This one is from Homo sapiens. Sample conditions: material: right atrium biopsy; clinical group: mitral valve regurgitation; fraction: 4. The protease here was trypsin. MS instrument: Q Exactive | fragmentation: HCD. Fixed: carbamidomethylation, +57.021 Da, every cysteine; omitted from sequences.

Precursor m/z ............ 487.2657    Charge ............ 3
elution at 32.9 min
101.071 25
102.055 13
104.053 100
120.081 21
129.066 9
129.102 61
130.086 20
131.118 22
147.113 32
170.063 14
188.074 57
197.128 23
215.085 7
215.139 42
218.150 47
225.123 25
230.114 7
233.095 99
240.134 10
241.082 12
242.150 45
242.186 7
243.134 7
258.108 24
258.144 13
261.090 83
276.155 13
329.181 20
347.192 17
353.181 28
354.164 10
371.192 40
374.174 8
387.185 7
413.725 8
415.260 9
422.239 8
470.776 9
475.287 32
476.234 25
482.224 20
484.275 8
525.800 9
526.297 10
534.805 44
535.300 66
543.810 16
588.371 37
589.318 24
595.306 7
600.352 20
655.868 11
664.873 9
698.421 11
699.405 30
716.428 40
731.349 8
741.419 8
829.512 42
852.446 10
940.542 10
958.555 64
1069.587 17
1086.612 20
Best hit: MELQEIQLKEAK (low, 50%); or MEIQEIQLKEAK (low, 50%)
Mass alone cannot separate the I and L versions.
Identified fragments under the best match: immonium Q = 101.071 | immonium E = 102.055 | immonium M = 104.053 | y1-H2O = 129.102 | y1-NH3 = 130.086 | y1 = 147.113 | int EL-CO = 215.139 | y2 = 218.150 | int EL-H2O = 225.123 | int QE-CO = 230.114 | a2 = 233.095 | int KE-H2O = 240.134 | int LQ = 242.150 | int LK = 242.186 | int EL = 243.134 | int QE = 258.108 | int KE = 258.144 | b2 = 261.090 | y3-H2O = 329.181 | y3 = 347.192 | int ELQ-H2O = 353.181 | int ELQ = 371.192 | b3 = 374.174 | y7++ = 415.260 | y8-H2O++ = 470.776 | y4 = 475.287 | int LQEI = 484.275 | y9-H2O++ = 534.805 | y9-NH3++ = 535.300 | y9++ = 543.810 | y5 = 588.371 | y10++ = 600.352 | y11-H2O++ = 655.868 | y11++ = 664.873 | y6-H2O = 698.421 | y6-NH3 = 699.405 | y6 = 716.428 | y7 = 829.512 | y8-H2O = 940.542 | y8 = 958.555 | y9-NH3 = 1069.587 | y9 = 1086.612